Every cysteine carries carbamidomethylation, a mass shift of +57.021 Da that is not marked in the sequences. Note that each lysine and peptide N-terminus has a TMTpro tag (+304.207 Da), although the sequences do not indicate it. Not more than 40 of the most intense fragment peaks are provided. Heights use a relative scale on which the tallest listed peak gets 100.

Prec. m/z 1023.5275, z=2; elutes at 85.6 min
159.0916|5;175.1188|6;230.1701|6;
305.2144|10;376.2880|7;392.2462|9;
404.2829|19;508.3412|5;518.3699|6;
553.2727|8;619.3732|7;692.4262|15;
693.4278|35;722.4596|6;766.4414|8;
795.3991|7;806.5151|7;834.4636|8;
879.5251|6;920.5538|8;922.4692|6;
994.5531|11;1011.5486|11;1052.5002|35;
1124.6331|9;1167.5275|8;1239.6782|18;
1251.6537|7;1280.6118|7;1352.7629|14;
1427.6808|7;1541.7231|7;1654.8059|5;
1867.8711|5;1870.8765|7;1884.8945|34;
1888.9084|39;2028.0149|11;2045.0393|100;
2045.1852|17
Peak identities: {"175.1188": "y1", "305.2144": "cleaved tag", "392.2462": "b1", "553.2727": "y4", "619.3732": "b3", "766.4414": "b4", "795.3991": "y6", "879.5251": "b5", "994.5531": "b6", "1052.5002": "y8", "1167.5275": "y9", "1251.6537": "b8", "1280.6118": "y10", "1427.6808": "y11", "1541.7231": "y12", "1654.8059": "y13"}
Sequences that fit:
* SLNFLDQELEQSYR - 99%
Chemical formula: C84[13C]7H141N21[15N]2O30 | Theoretical neutral mass: 2045.0390 Da | Error: +0.7 ppm | Bond coverage: 9 of 13 | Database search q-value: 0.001 | Protein match: Adenylate cyclase type 9 (Adcy9, M0R5U4) | Species: Rattus norvegicus | Precursor neutral mass: 2045.040 Da | Order not fixed by the main ion series: Q7-E8, L9-E10, Q11-Y13

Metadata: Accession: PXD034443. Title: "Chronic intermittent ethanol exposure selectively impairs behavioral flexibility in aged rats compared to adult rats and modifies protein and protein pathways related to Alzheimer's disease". The sample was obtained from Rattus norvegicus. Cleaved with trypsin. MS/MS acquired on Q Exactive HF.